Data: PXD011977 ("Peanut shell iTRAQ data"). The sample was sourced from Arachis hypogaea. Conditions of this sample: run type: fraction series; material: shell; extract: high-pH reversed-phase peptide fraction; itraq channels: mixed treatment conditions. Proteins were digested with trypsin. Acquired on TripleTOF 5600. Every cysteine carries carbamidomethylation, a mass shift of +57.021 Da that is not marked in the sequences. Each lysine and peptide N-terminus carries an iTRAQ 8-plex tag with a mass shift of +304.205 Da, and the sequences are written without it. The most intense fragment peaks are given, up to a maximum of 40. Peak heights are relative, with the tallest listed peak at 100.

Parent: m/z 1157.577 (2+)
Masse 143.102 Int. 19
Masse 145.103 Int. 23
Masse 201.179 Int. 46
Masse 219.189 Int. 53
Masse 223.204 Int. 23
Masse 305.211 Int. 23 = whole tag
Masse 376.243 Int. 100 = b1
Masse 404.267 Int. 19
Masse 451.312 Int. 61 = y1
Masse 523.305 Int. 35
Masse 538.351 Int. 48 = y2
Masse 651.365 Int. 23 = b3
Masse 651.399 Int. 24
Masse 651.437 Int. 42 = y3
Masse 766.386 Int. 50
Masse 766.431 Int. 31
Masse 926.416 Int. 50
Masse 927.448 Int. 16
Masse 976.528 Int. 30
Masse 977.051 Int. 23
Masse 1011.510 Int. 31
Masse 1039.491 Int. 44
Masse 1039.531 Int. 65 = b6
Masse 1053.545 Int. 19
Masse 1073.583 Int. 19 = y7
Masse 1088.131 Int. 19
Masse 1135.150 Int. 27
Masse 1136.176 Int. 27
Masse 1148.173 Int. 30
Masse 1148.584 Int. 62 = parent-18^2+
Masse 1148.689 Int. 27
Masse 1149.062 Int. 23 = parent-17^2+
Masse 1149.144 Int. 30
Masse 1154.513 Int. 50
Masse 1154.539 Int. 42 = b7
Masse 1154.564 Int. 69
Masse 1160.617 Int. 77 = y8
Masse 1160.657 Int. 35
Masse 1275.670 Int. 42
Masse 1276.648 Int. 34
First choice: AFQDCIN(deam)SYGSDISK, firm
PTMs: deamidation on N7
Formula: C86[13C]14H156N24[15N]2O34S
Calculated mass: 2313.1408 Da
Intensity explained: 39%
Bonds covered: 8 of 14
Precursor neutral mass: 2313.139 Da
Residues the ladder does not order: F2-Q3, D4-I6, Y9-D12